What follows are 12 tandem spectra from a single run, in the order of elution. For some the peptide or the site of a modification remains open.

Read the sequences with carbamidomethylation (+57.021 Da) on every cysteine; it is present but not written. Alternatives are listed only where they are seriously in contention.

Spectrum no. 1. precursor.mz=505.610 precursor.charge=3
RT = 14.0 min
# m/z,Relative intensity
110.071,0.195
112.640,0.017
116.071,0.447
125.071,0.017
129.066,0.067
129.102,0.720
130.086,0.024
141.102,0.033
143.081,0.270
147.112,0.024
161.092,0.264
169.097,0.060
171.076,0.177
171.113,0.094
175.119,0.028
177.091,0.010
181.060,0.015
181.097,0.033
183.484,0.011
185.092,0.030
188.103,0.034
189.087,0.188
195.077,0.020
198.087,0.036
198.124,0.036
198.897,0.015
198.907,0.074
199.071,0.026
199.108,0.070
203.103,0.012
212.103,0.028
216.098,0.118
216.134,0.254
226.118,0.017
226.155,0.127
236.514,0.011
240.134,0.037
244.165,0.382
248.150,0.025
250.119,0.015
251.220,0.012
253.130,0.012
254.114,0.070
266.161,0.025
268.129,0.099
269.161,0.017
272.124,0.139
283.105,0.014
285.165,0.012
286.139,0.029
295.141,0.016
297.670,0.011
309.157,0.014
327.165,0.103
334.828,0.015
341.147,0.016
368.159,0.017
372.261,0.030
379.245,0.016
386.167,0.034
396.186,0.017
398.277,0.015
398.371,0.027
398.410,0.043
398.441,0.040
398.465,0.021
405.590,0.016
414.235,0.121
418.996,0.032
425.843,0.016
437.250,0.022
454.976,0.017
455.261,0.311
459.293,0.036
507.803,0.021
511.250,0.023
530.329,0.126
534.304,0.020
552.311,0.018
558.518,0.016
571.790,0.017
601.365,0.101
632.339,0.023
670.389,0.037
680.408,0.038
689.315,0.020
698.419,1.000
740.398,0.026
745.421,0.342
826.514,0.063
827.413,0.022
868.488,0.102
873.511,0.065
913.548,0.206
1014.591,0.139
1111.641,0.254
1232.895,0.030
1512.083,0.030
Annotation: 129.102 y1-H2O; 130.086 y1-NH3; 147.112 y1; 161.092 a2; 171.076 b2-H2O; 189.087 b2; 226.155 y2-H2O; 240.134 int. PAA; 244.165 y2; 268.129 int. PTS-H2O; 272.124 b3-H2O; 286.139 int. PTS; 327.165 int. PAAS; 372.261 y3; 386.167 b4-H2O; 414.235 int. PTSK; 455.261 int. PAASK; 459.293 y4; 507.803 y10(2+); 530.329 y5; 552.311 int. PAASKP; 601.365 y6; 680.408 y7-H2O; 689.315 b7; 698.419 y7; 826.514 y8; 913.548 y9; 1014.591 y10; 1111.641 y11
Best hit: STTNPTSKPAASKPK
How sure: 0.99
Monoisotopic mass: 1513.8100 Da
Residues whose order the peaks leave open: S1-T2, T3-N4
Probably co-isolated: HKLEEAKR [z=2] - 175.119 y1; 266.161 b2; 379.245 b3; 632.339 y5; 745.421 y6; 873.511 y7

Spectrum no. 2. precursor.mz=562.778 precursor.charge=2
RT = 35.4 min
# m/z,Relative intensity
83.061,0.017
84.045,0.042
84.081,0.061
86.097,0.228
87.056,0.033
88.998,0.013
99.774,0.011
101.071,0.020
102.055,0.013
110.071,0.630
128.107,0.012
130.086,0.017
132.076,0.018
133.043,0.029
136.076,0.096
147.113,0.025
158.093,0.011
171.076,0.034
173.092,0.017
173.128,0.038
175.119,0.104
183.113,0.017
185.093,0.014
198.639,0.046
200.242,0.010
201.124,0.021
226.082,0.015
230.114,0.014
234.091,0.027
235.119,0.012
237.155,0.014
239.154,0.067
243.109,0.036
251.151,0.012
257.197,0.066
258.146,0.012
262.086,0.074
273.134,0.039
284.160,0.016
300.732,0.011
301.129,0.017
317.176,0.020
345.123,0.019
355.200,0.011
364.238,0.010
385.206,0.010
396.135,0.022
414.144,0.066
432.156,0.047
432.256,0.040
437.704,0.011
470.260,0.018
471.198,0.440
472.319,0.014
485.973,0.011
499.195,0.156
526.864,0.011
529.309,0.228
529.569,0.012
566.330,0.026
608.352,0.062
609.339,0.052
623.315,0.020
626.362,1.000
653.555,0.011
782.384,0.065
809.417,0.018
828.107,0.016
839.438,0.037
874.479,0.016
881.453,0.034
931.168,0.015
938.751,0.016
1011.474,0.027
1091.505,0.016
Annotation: 84.045 a1; 86.097 immonium L/I; 101.071 immonium Q; 110.071 immonium H; 136.076 immonium Y; 158.093 y1-NH3; 171.076 a2; 173.128 int. LS-CO; 175.119 y1; 183.113 int. LS-H2O; 201.124 int. LS; 235.119 int. HP; 258.146 int. GLS; 273.134 int. YH-CO; 301.129 int. YH; 355.200 int. PGLS; 432.256 y4; 471.198 a4; 499.195 b4; 529.309 y5; 608.352 y6-H2O; 609.339 y6-NH3; 626.362 y6
Best hit: [-17.0265]-QSYHPPGLSR
How sure: 0.90
Monoisotopic mass: 1123.5411 Da
Residues whose order the peaks leave open: Q1-H4, G7-S9

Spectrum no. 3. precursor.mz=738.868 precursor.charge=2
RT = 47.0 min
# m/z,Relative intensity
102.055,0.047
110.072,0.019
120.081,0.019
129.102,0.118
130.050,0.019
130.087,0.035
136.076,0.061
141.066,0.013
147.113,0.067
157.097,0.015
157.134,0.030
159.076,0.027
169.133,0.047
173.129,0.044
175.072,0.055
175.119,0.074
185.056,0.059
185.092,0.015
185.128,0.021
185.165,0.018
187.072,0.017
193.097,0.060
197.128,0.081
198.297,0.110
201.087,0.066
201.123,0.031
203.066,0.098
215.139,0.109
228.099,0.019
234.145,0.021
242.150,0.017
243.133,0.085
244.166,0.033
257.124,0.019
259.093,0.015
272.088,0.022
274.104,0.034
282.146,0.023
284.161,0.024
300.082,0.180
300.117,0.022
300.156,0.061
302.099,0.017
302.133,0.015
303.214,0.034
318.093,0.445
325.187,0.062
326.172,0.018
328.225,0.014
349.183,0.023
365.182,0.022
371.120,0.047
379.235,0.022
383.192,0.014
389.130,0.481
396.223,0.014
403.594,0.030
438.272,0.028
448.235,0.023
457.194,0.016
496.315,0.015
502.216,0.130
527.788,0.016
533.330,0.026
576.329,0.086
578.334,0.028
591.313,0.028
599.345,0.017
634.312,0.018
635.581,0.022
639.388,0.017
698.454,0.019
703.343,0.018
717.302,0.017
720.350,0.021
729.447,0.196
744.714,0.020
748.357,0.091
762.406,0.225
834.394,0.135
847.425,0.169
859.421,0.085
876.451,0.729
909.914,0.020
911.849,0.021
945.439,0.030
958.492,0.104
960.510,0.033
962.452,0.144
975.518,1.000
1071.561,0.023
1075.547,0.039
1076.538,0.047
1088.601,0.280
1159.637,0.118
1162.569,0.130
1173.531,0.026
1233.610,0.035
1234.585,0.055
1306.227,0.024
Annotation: 129.102 y1-H2O; 130.087 y1-NH3; 147.113 y1; 157.134 int. AI-CO; 159.076 int. DA-CO; 175.072 a2; 185.056 b2-H2O; 185.128 int. AI; 187.072 int. DA; 203.066 b2; 274.104 int. SDA; 300.082 b3-H2O; 300.156 int. DAI; 303.214 y2; 318.093 b3; 371.120 b4-H2O; 389.130 b4; 502.216 b5; 576.329 y4; 762.406 y5; 859.421 y6-NH3; 876.451 y6; 958.492 y7-NH3; 975.518 y7; 1088.601 y8; 1159.637 y9
Best hit: DSDAIVNWCLRK
How sure: 0.99
Monoisotopic mass: 1475.7191 Da
Residues whose order the peaks leave open: D1-S2, C9-L10

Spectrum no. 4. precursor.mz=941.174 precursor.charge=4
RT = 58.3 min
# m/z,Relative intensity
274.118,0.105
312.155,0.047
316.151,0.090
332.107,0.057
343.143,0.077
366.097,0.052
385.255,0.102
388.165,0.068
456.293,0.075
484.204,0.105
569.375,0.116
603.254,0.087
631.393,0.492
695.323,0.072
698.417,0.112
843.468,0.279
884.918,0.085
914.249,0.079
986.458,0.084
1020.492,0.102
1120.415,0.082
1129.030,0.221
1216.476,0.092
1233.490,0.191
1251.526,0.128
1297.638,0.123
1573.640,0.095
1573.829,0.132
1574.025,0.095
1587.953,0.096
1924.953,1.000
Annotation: 316.151 b3; 332.107 int. SED; 385.255 y3; 388.165 int. CNL; 456.293 y4; 484.204 b5-H2O; 569.375 y5; 698.417 y6; 1020.492 y17(2+); 1120.415 b10; 1216.476 b11-NH3; 1233.490 b11; 1924.953 y16
Best hit: SLDDAENTCNLCLSEDPELTEEERNEELAPIR
How sure: 0.90
Monoisotopic mass: 3760.6680 Da
Residues whose order the peaks leave open: S1-D3, D4-N10, C12-E15, P17-E26, P30-R32

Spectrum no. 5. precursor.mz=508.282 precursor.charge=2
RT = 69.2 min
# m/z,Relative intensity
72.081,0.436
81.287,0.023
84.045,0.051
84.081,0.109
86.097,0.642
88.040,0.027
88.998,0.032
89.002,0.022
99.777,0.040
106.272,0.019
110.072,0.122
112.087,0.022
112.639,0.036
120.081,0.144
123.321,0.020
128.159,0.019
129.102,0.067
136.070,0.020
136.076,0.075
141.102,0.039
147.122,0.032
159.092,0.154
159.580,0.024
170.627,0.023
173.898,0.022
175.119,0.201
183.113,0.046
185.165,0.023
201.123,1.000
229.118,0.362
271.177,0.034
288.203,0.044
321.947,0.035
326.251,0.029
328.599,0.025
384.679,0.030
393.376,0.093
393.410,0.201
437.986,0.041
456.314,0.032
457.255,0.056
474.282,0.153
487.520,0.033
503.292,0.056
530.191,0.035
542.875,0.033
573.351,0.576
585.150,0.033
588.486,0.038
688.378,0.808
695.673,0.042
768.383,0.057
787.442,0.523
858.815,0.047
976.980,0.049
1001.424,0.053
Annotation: 72.081 immonium V; 86.097 immonium L/I; 88.040 a1; 112.087 immonium R-NH3; 159.092 immonium W; 175.119 y1; 201.123 a2; 229.118 b2; 271.177 y2-NH3; 288.203 y2; 457.255 y3-NH3; 474.282 y3; 573.351 y4; 688.378 y5; 787.442 y6
Best hit: DLVDVWLR
How sure: 0.99
Monoisotopic mass: 1014.5498 Da
Residues whose order the peaks leave open: D1-L2

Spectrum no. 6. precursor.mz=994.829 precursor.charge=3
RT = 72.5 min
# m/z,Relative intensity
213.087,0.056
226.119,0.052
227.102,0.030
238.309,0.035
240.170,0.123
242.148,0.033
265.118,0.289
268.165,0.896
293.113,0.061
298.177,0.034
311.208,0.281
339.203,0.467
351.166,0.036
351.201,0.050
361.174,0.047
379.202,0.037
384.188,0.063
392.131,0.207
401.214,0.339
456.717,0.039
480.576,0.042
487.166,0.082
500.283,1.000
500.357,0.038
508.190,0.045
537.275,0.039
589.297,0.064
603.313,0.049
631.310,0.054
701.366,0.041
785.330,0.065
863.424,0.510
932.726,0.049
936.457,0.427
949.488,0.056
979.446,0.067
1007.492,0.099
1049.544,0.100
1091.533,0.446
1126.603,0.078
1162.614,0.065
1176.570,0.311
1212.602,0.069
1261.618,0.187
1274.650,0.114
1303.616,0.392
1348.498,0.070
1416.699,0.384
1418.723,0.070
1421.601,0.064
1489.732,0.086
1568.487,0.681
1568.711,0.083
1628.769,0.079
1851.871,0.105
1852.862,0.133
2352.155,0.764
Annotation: 213.087 int. PD; 227.102 int. EP; 242.148 int. GLA; 265.118 a2; 268.165 int. PGL; 293.113 b2; 339.203 int. PGLA; 384.188 y3-NH3; 401.214 y3; 500.283 y4; 603.313 a6; 631.310 b6; 863.424 y7; 949.488 y16(2+); 1091.533 y9; 1176.570 y20(2+); 1303.616 y11; 1416.699 y12; 1628.769 y14; 2352.155 y20
Best hit: YEPGLAPMPERIPDLPDLDTFDVPER
How sure: 0.90
Monoisotopic mass: 2981.4481 Da
Residues whose order the peaks leave open: Y1-E2, P3-A6, P7-E10, R11-I12, P13-D14, P16-D17, L18-D19, T20-D22, P24-R26

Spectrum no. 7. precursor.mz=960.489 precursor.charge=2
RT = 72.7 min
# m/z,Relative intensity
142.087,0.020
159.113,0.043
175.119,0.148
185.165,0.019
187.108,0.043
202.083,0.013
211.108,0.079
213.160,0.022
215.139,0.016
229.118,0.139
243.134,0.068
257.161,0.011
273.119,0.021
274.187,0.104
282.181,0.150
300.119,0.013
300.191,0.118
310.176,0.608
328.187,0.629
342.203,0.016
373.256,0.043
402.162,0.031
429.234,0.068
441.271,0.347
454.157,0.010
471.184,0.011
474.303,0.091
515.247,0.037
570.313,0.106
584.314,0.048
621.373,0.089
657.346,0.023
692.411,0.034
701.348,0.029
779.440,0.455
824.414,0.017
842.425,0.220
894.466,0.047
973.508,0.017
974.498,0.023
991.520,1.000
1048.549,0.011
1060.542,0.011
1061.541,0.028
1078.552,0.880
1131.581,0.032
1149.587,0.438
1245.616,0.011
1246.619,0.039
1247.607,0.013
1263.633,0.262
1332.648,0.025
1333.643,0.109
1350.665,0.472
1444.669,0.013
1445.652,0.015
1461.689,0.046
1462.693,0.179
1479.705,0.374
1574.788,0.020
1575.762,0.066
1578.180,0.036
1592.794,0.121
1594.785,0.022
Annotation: 142.087 b1; 159.113 int. SV-CO; 175.119 y1; 185.165 int. VI-CO; 187.108 int. SV; 202.083 int. SN; 211.108 b2-H2O; 213.160 int. VI; 215.139 int. IE-CO; 229.118 b2; 243.134 int. IE; 257.161 y2-NH3; 273.119 int. SNA; 274.187 y2; 300.119 int. SPD; 300.191 a3; 310.176 b3-H2O; 328.187 b3; 342.203 int. VIE; 373.256 y3; 402.162 int. ESNA; 429.234 int. SVIE; 441.271 b4; 474.303 y4; 570.313 b5; 621.373 y5; 657.346 b6; 692.411 y6; 779.440 y7; 824.414 b8-H2O; 842.425 b8; 894.466 y8; 973.508 y9-H2O; 974.498 y9-NH3; 991.520 y9; 1060.542 y10-H2O; 1078.552 y10; 1131.581 y11-H2O; 1149.587 y11; 1245.616 y12-H2O; 1263.633 y12; 1332.648 y13-H2O; 1333.643 y13-NH3; 1350.665 y13; 1461.689 y14-H2O; 1462.693 y14-NH3; 1479.705 y14; 1574.788 y15-H2O; 1575.762 y15-NH3; 1592.794 y15
Best hit: [+42.0106]-VSVIESNASPDSAFTVVR
How sure: 0.99
Monoisotopic mass: 1918.9636 Da
Residues whose order the peaks leave open: none

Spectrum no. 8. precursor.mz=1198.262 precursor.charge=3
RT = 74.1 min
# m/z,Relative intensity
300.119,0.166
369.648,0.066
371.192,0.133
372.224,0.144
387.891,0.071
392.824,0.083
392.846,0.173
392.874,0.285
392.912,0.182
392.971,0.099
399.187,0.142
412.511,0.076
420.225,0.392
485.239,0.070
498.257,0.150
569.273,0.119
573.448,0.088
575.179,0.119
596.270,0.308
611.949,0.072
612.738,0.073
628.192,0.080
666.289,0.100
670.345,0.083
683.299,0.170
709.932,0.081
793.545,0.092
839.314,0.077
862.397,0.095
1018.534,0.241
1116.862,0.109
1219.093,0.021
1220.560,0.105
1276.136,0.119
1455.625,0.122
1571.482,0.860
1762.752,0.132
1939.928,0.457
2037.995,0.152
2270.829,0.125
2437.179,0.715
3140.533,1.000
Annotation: 300.119 int. PSD; 371.192 b3; 399.187 int. PSDV; 420.225 y3; 485.239 b4; 498.257 int. PSDVV; 596.270 b5-NH3; 683.299 b6-NH3; 1018.534 y9; 1219.093 y21(2+); 1939.928 y16; 2437.179 y21
Best hit: QLENQSITELPSDVVFECELSRPGMTLVWSK
How sure: 0.60
Could also be: something unlisted, probability 0.40

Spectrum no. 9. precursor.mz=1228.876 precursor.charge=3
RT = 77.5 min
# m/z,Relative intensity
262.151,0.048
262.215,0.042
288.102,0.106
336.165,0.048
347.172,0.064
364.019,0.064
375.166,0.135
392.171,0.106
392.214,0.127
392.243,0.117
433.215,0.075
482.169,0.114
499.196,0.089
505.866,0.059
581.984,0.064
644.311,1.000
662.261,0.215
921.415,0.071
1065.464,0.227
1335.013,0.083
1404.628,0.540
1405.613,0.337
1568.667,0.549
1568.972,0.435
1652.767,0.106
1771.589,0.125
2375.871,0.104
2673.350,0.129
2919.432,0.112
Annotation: 262.151 y2; 288.102 b2; 375.166 int. PNY; 433.215 y4; 482.169 b4-NH3; 499.196 b4; 644.311 y6; 662.261 b5; 921.415 y8; 1065.464 y10; 1404.628 y13
Best hit: [+42.0106]-MNPNYPDLSAWNLSGSQDTFPNQGSNYPNGNSR
How sure: 0.90
Monoisotopic mass: 3683.5972 Da
Residues whose order the peaks leave open: M1-N2, P3-N4, P6-F20, P21-Q23, G24-S25, N26-Y27, P28-N29, G30-N31, S32-R33

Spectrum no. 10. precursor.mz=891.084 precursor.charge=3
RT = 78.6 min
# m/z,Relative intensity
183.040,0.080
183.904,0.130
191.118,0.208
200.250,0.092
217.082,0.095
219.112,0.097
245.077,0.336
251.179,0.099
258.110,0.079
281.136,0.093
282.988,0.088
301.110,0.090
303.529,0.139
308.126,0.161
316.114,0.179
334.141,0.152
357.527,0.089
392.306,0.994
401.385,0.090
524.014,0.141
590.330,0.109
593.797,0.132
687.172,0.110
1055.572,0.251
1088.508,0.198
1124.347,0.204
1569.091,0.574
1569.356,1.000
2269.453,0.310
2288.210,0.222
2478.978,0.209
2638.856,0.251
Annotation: 191.118 a2; 219.112 b2; 334.141 b3; 1055.572 y9
Best hit: AFDEAADEYFESQLHEEVSTLLK
How sure: 0.60
Could also be: something unlisted, probability 0.40

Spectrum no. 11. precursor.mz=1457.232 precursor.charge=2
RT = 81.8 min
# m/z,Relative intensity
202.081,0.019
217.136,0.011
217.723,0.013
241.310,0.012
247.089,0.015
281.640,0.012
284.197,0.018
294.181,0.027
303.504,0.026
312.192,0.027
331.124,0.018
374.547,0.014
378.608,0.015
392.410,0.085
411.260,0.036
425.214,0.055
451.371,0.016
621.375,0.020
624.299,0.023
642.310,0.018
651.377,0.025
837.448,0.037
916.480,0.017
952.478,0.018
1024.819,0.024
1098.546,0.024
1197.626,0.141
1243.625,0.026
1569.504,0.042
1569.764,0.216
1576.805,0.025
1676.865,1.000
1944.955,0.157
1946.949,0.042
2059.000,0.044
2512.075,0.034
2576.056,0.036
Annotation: 202.081 b2; 294.181 int. PTI-H2O; 312.192 int. PTI; 331.124 b3; 411.260 int. PTIV; 425.214 y3; 624.299 b6-H2O; 642.310 b6; 651.377 y5; 837.448 y7; 1098.546 y9; 1197.626 y10; 1676.865 y15; 2059.000 b20-H2O
Best hit: NSEPTIVLNPGDPGPLDVNFGELLYSR
How sure: 0.90
Monoisotopic mass: 2912.4556 Da
Residues whose order the peaks leave open: N1-S2, P4-I6, V7-D12, P13-D17, N19-F20, G21-E22, Y25-R27

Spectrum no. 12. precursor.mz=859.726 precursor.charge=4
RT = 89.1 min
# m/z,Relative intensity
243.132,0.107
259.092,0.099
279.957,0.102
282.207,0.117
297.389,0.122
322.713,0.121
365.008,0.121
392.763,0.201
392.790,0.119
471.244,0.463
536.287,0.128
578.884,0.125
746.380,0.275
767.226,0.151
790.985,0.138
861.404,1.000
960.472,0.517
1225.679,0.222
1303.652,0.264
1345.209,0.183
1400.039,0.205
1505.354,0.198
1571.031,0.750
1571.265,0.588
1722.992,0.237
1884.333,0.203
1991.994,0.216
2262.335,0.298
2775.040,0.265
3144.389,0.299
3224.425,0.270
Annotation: 471.244 b4; 746.380 y6; 861.404 y7; 960.472 y8; 1303.652 y11
Best hit: VLEEIPVVIHNSHLVNILLTEIVDNQELSR
How sure: 0.60
Could also be: something unlisted, probability 0.40

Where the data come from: The origin of the sample is Schistosoma mansoni. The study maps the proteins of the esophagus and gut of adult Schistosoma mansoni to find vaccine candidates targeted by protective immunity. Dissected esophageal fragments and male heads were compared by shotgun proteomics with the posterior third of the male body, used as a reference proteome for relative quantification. Experimental condition: material: esophageal fragment; time: adult, 45 days after mouse infection. The digesting enzyme was trypsin.